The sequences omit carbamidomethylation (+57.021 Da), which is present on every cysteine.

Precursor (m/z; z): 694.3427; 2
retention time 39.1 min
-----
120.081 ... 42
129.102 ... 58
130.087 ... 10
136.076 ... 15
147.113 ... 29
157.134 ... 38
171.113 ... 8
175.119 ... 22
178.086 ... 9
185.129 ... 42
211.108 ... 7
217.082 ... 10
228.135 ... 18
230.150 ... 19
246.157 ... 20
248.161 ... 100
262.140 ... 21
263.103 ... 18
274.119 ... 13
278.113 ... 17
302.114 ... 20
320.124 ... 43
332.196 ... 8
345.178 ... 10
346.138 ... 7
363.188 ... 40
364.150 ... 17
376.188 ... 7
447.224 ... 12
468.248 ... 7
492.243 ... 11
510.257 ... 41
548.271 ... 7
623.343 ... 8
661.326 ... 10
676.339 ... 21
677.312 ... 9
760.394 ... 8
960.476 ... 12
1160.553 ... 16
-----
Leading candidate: VQAEGE(+14.02)VAAASDAR (35%) or other (65%)
Assignments: y1 at 175.119, y2 at 246.157, y7 at 661.326, y8 at 760.394, y10 at 960.476, y12 at 1160.553, b2 at 228.135, b2-NH3 at 211.108

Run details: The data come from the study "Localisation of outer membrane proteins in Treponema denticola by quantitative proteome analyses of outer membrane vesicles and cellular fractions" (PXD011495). Source species: Treponema denticola ATCC 35405. The protease here was trypsin. Spectra were acquired by HCD fragmentation; the instrument was Q Exactive.